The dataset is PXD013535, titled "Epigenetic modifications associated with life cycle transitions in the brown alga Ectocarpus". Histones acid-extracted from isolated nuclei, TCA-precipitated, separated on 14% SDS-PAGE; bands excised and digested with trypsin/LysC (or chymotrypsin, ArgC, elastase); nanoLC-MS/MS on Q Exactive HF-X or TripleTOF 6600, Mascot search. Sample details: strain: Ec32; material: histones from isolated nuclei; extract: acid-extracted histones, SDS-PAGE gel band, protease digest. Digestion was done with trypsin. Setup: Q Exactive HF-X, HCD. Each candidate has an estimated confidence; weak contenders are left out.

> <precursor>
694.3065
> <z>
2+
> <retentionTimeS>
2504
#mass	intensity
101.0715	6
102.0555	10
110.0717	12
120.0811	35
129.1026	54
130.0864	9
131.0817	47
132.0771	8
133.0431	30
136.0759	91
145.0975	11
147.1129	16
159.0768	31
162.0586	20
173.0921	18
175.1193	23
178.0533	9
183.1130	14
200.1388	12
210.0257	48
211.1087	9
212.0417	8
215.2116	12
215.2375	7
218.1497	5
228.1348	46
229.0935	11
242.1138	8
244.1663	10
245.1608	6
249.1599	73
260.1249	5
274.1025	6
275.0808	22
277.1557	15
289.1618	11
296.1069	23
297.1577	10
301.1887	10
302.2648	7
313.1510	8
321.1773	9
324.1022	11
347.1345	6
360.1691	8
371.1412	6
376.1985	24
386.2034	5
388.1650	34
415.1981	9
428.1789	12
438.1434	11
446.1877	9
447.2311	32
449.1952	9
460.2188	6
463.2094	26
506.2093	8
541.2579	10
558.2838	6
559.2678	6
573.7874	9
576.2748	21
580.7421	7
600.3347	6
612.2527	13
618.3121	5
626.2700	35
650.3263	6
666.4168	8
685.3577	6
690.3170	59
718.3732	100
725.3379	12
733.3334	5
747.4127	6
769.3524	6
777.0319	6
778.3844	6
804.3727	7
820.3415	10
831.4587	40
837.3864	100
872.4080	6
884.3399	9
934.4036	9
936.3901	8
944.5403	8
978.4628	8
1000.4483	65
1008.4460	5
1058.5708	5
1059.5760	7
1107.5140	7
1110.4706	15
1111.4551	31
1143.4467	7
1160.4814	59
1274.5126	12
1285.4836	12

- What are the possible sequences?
  INC(+57.02)YFNEASGGR, probability 0.99

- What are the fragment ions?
  102.0555 E immonium | 120.0811 F immonium | 133.0431 C(cam) immonium | 136.0759 Y immonium | 175.1193 y1 | 200.1388 a2 | 211.1087 b2-NH3 | 228.1348 b2 | 289.1618 y3 | 360.1691 a3 | 371.1412 b3-NH3 | 376.1985 y4 | 388.1650 b3 | 438.1434 int(NC(+57.02)Y) | 447.2311 y5 | 576.2748 y6 | 580.7421 y10^2+ | 690.3170 y7 | 837.3864 y8 | 1000.4483 y9 | 1143.4467 y10-NH3 | 1160.4814 y10 | 1274.5126 y11